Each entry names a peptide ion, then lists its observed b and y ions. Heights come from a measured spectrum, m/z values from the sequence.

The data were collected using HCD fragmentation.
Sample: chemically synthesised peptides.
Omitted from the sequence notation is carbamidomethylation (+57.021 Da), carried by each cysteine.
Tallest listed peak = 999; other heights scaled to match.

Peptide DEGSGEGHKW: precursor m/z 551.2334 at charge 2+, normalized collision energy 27
[
x=205.097 y=150 (y1)
x=245.077 y=559 (b2)
x=302.098 y=230 (b3)
x=333.192 y=270 (y2)
x=389.130 y=110 (b4)
x=400.688 y=50 (y7^2)
x=429.199 y=629 (y8^2)
x=449.188 y=60 (b9^2)
x=470.251 y=50 (y3)
x=493.720 y=370 (y9^2)
x=527.273 y=160 (y4)
x=575.194 y=50 (b6)
x=656.315 y=90 (y5)
x=713.337 y=350 (y6)
x=769.275 y=200 (b8)
x=800.369 y=270 (y7)
x=857.390 y=999 (y8)
x=897.370 y=250 (b9)
]

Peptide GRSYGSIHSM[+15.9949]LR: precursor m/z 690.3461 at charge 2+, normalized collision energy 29
[
x=175.119 y=999 (y1)
x=214.130 y=410 (b2)
x=288.203 y=210 (y2)
x=301.162 y=140 (b3)
x=429.714 y=140 (b8^2)
x=464.225 y=190 (b4)
x=473.230 y=300 (b9^2)
x=522.270 y=140 (y4)
x=546.748 y=170 (b10^2)
x=603.290 y=250 (b11^2)
x=659.329 y=370 (y5)
x=661.835 y=200 (y11^2)
x=721.363 y=230 (b7)
x=858.422 y=280 (b8)
x=859.445 y=160 (y7)
x=916.467 y=170 (y8)
x=945.454 y=120 (b9)
x=1166.562 y=509 (y10)
x=1205.573 y=300 (b11)
]

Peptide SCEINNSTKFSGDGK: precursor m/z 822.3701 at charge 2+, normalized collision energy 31
[
x=147.113 y=90 (y1)
x=204.134 y=480 (y2)
x=248.070 y=529 (b2)
x=319.161 y=70 (y3)
x=376.183 y=180 (y4)
x=377.113 y=999 (b3)
x=463.215 y=330 (y5)
x=490.197 y=170 (b4)
x=520.754 y=20 (y10^2)
x=577.775 y=90 (y11^2)
x=604.240 y=50 (b5)
x=610.283 y=350 (y6)
x=634.318 y=140 (y12^2)
x=698.839 y=160 (y13^2)
x=718.282 y=40 (b6)
x=738.378 y=160 (y7)
x=778.854 y=100 (y14^2)
x=839.426 y=170 (y8)
x=906.362 y=10 (b8)
x=926.458 y=270 (y9)
x=1034.457 y=20 (b9)
x=1040.501 y=290 (y10)
x=1154.544 y=599 (y11)
x=1181.526 y=80 (b10)
x=1267.628 y=220 (y12)
x=1325.579 y=20 (b12)
x=1396.670 y=140 (y13)
x=1440.606 y=160 (b13)
x=1497.627 y=10 (b14)
]

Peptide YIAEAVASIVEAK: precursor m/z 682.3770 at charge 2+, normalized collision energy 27
[
x=147.113 y=20 (y1)
x=218.150 y=70 (y2)
x=277.155 y=759 (b2)
x=347.193 y=90 (y3)
x=348.192 y=270 (b3)
x=446.261 y=110 (y4)
x=477.234 y=120 (b4)
x=544.303 y=20 (y11^2)
x=548.271 y=100 (b5)
x=559.345 y=50 (y5)
x=646.377 y=220 (y6)
x=717.414 y=460 (y7)
x=816.483 y=350 (y8)
x=887.520 y=380 (y9)
x=1016.562 y=260 (y10)
x=1017.562 y=120 (b10)
x=1087.599 y=999 (y11)
x=1200.683 y=20 (y12)
]

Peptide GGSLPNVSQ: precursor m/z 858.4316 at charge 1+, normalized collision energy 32
[
x=147.076 y=60 (y1)
x=202.082 y=100 (b3)
x=234.108 y=100 (y2)
x=315.166 y=100 (b4)
x=333.177 y=70 (y3)
x=412.219 y=20 (b5)
x=526.262 y=120 (b6)
x=544.273 y=999 (y5)
x=625.330 y=130 (b7)
x=657.357 y=50 (y6)
x=712.362 y=30 (b8)
]

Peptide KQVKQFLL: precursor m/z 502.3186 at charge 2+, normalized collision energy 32
[
x=132.102 y=517 (y1)
x=245.186 y=589 (y2)
x=257.161 y=250 (b2)
x=306.695 y=36 (b5^2)
x=324.708 y=196 (y5^2)
x=356.229 y=999 (b3)
x=380.229 y=357 (b6^2)
x=392.254 y=71 (y3)
x=436.771 y=303 (b7^2)
x=484.324 y=232 (b4)
x=520.313 y=89 (y4)
x=612.383 y=285 (b5)
x=648.408 y=410 (y5)
x=747.476 y=357 (y6)
x=759.451 y=553 (b6)
x=872.535 y=214 (b7)
x=875.535 y=214 (y7)
]

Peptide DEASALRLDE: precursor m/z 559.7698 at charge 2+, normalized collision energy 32
[
x=148.060 y=70 (y1)
x=245.077 y=999 (b2)
x=263.087 y=60 (y2)
x=316.114 y=180 (b3)
x=376.171 y=20 (y3)
x=403.146 y=30 (b4)
x=428.730 y=20 (b8^2)
x=532.273 y=130 (y4)
x=645.357 y=230 (y5)
x=716.394 y=260 (y6)
x=743.368 y=40 (b7)
x=803.426 y=529 (y7)
x=856.452 y=60 (b8)
x=874.463 y=500 (y8)
x=971.479 y=30 (b9)
]

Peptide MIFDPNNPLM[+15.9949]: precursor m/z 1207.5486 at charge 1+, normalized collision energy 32
[
x=166.053 y=150 (y1)
x=245.132 y=120 (b2)
x=279.137 y=130 (y2)
x=376.190 y=999 (y3)
x=490.233 y=250 (y4)
x=507.227 y=190 (b4)
x=604.280 y=60 (b5)
x=701.329 y=450 (y6)
x=832.366 y=190 (b7)
]

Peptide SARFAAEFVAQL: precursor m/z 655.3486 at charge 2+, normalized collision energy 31
[
x=132.102 y=40 (y1)
x=260.160 y=240 (y2)
x=315.178 y=40 (b3)
x=331.198 y=130 (y3)
x=367.185 y=70 (b7^2)
x=430.266 y=20 (y4)
x=440.719 y=340 (b8^2)
x=490.253 y=230 (b9^2)
x=525.772 y=50 (b10^2)
x=533.283 y=40 (b5)
x=604.320 y=80 (b6)
x=733.363 y=490 (b7)
x=880.431 y=999 (b8)
x=979.500 y=679 (b9)
x=1050.537 y=589 (b10)
x=1178.595 y=80 (b11)
]

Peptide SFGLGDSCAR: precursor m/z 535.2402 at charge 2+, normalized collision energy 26
[
x=175.119 y=20 (y1)
x=235.108 y=280 (b2)
x=246.156 y=10 (y2)
x=292.129 y=470 (b3)
x=389.679 y=30 (y7^2)
x=405.213 y=70 (b4)
x=406.187 y=20 (y3)
x=418.190 y=60 (y8^2)
x=462.235 y=10 (b5)
x=491.724 y=70 (y9^2)
x=493.219 y=140 (y4)
x=608.246 y=120 (y5)
x=665.267 y=979 (y6)
x=778.351 y=150 (y7)
x=835.373 y=999 (y8)
]

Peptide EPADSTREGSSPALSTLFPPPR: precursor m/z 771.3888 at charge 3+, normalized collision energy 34
[
x=175.119 y=230 (y1)
x=227.103 y=60 (b2)
x=233.642 y=120 (y4^2)
x=272.172 y=130 (y2)
x=369.224 y=240 (y3)
x=466.277 y=999 (y4)
x=559.241 y=20 (b11^2)
x=613.346 y=609 (y5)
x=643.286 y=50 (b13^2)
x=699.828 y=50 (b14^2)
x=726.430 y=240 (y6)
x=827.477 y=160 (y7)
x=914.509 y=340 (y8)
x=950.500 y=40 (y18^2)
x=1008.013 y=40 (y19^2)
x=1027.594 y=120 (y9)
x=1043.532 y=70 (y20^2)
x=1098.631 y=60 (y10)
x=1117.476 y=50 (b11)
x=1195.683 y=30 (y11)
x=1285.566 y=50 (b13)
]

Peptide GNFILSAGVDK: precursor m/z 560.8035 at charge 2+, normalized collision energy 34
[
x=147.113 y=60 (y1)
x=172.072 y=589 (b2)
x=262.140 y=260 (y2)
x=319.140 y=490 (b3)
x=361.208 y=70 (y3)
x=418.230 y=220 (y4)
x=432.224 y=60 (b4)
x=489.267 y=220 (y5)
x=576.299 y=569 (y6)
x=689.383 y=999 (y7)
x=802.467 y=390 (y8)
x=949.535 y=140 (y9)
]